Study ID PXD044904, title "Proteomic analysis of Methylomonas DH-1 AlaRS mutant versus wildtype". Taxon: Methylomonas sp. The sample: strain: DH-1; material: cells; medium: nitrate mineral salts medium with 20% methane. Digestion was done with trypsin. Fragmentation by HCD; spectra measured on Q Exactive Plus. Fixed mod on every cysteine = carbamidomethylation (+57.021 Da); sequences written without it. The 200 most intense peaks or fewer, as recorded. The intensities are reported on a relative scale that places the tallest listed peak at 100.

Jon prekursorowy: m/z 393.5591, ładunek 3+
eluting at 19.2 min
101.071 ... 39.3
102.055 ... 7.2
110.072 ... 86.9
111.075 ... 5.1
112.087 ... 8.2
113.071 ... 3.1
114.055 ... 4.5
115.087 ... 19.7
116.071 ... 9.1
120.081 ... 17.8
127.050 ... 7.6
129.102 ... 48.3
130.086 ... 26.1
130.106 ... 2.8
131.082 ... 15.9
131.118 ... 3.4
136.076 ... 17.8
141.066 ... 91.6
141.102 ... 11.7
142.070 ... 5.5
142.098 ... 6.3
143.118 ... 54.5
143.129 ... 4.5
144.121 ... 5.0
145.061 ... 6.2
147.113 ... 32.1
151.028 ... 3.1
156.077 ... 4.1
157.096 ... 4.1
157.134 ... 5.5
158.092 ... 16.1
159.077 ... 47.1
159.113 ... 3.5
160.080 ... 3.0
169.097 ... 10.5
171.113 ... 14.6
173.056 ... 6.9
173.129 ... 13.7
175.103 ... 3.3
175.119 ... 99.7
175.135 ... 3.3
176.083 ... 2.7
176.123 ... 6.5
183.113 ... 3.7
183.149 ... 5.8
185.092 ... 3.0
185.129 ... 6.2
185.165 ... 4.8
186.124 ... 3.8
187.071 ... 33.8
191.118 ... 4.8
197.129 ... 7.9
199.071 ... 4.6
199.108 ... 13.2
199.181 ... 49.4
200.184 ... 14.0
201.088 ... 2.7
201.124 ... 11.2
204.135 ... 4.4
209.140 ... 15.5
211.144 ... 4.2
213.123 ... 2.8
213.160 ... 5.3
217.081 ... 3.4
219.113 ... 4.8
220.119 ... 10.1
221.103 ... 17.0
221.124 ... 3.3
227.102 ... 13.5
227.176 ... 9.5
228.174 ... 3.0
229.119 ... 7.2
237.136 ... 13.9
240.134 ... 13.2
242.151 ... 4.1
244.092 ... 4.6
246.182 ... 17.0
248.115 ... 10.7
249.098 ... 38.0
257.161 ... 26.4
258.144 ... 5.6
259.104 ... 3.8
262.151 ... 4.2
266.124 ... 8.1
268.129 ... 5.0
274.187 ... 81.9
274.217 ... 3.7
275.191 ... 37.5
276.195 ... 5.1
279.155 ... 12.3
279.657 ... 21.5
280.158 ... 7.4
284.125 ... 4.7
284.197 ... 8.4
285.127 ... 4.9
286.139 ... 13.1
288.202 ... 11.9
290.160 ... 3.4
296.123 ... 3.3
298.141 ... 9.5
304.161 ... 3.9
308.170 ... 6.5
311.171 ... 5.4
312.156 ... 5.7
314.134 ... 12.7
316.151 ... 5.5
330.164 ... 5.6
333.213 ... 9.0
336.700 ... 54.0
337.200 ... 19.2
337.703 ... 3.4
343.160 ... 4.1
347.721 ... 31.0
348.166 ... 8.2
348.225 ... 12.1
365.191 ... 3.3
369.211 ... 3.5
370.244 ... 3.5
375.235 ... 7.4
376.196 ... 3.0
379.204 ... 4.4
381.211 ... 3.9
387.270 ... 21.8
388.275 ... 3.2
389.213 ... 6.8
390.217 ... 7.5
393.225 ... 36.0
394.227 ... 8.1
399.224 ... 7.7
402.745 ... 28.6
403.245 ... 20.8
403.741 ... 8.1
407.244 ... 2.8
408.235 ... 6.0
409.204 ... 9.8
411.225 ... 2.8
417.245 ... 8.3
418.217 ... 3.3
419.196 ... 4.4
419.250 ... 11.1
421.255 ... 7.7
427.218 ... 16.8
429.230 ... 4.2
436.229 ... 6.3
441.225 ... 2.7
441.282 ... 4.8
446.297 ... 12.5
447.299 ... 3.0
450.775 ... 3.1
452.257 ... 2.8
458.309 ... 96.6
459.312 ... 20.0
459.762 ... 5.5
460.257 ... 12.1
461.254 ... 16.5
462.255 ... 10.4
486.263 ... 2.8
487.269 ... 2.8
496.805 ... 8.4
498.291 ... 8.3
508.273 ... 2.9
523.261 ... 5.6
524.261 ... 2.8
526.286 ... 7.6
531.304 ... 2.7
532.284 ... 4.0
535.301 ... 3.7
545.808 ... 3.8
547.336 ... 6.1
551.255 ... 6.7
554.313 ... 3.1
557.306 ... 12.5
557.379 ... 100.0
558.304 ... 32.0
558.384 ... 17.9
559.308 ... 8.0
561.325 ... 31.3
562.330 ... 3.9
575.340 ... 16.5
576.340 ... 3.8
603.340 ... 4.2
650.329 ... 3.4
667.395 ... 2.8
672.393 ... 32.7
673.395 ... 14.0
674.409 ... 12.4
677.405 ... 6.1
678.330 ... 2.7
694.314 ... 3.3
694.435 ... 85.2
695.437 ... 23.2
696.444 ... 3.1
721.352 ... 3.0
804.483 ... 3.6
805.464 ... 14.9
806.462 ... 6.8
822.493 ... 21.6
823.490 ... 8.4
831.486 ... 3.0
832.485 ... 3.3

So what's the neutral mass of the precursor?
Applying (m/z − 1.00728) × 3 yields 1177.655 Da.

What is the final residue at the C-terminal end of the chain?
Arginine, written R.

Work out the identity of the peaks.
175.119 y1 +R, 274.187 y2 +V, 387.270 y3 +I, 458.309 y4 +A, 557.379 y5 +V, 694.435 y6 +H, 347.721 y6++, 822.493 y7 +Q, 496.805 y9++ +GL, 554.313 y10++ +D, 187.071 b2 +AD, 244.092 b3 +G, 158.092 y1-NH3, 257.161 y2-NH3, 370.244 y3-NH3, 441.282 y4-NH3, 677.405 y6-NH3, 805.464 y7-NH3, 545.808 y10-NH3++, 159.077 a2, 284.197 internal-VAI, 286.139 internal-DGL, 308.170 internal-HVA, 365.191 internal-QHV, 421.255 internal-HVAI, 436.229 internal-GLQH, 101.071 imm. Q, 110.072 imm. H, 112.087 imm. R-NH3, 111.075 imm. H M+1, 160.080 a2 M+1, 176.123 y1 M+1, 348.225 y6++ M+1, 388.275 y3 M+1, 459.312 y4 M+1, 558.384 y5 M+1, 695.437 y6 M+1, 696.444 y6 M+2, 806.462 y7-NH3 M+1, 823.490 y7 M+1

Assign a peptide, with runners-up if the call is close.
ADGLQHVAIVR [99%]

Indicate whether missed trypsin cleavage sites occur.
None.

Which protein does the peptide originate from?
2-oxoglutarate dehydrogenase E1 component (sucA, A0A177N2R2, Methylomonas koyamae), residues 838 to 848.

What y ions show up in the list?
y1, y2, y3, y4, y5, y6, y7, y9 and y10.

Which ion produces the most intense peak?
mz=557.379; ion=y5; description=the last 5 residues (VAIVR), charge 1+